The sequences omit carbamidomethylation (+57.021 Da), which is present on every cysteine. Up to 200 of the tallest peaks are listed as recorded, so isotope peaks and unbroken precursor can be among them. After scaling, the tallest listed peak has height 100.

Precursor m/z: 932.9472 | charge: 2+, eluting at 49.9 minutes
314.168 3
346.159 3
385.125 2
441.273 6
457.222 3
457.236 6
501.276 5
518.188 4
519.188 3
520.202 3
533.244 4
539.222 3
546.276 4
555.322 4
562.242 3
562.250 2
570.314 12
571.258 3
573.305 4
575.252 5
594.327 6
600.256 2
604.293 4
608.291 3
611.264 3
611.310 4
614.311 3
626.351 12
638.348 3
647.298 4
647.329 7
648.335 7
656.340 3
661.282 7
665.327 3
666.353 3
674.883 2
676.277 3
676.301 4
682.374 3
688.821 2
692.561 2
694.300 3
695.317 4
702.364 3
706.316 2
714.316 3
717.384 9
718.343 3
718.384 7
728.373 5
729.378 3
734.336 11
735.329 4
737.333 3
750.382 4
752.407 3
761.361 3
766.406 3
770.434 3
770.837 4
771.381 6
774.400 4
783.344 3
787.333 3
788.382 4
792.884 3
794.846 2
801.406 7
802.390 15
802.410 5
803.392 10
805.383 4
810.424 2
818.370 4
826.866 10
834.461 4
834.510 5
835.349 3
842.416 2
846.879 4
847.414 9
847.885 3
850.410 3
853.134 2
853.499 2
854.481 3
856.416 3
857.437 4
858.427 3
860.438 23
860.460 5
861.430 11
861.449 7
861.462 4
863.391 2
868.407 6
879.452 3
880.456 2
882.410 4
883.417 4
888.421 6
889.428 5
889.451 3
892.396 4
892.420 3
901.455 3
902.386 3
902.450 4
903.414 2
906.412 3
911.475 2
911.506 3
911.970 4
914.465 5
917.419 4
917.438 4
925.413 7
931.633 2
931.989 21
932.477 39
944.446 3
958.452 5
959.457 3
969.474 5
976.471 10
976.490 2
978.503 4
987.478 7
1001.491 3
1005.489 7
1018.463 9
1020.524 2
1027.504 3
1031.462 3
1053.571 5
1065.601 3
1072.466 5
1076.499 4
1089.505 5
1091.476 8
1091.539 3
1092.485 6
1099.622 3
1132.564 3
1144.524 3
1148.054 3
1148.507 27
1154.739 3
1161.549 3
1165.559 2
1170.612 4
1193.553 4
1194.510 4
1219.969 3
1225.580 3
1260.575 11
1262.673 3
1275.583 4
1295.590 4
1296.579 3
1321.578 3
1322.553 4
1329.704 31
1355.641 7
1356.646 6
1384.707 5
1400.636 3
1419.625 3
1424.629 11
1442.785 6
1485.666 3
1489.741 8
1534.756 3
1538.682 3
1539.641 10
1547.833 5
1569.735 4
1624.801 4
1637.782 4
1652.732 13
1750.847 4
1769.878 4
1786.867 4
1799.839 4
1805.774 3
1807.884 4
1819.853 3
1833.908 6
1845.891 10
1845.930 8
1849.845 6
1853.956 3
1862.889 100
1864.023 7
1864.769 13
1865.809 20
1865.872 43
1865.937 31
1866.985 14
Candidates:
- VLLDEFGDELSDEEVR (confidence 99%)
PTMs: none
Formula: C80H125N19O32
Calculated monoisotopic mass: 1863.8738 Da
Precursor error: +3.2 ppm
Share of listed intensity explained: 15%
Bond coverage: 11 of 15
Organism: Chryseobacterium nematophagum
Observed mass: 1863.880 Da
Annotated peaks:
mz,ion
441.273,b4
570.314,b5
647.298,y5
717.384,b6
718.384,b6+i
734.336,y6
774.400,b7
818.370,y14-17^2
826.866,y14^2
847.414,y7
883.417,y15^2
958.452,y8-18
959.457,y8-18+i
976.471,y8
1018.463,b9
1091.476,y9
1092.485,y9+i
1148.507,y10
1295.590,y11
1424.629,y12
1539.641,y13
1652.732,y14
Likely interfering peptide: NMVTGAAQMDGAILVCAATDGPM(+15.99)PQTR [z=3] - y4 501.276, y7 802.390, y8 917.419, y10 1089.505, b13 1260.575

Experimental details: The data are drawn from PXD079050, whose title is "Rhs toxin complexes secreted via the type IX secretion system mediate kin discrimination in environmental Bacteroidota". The sample under study is from Chryseobacterium nematophagum. Sample conditions: material: culture supernatant (secreted proteins); time: overnight culture; extract: TCA precipitation. Enzyme used for proteolysis: trypsin. The mass spectrometer was timsTOF HT.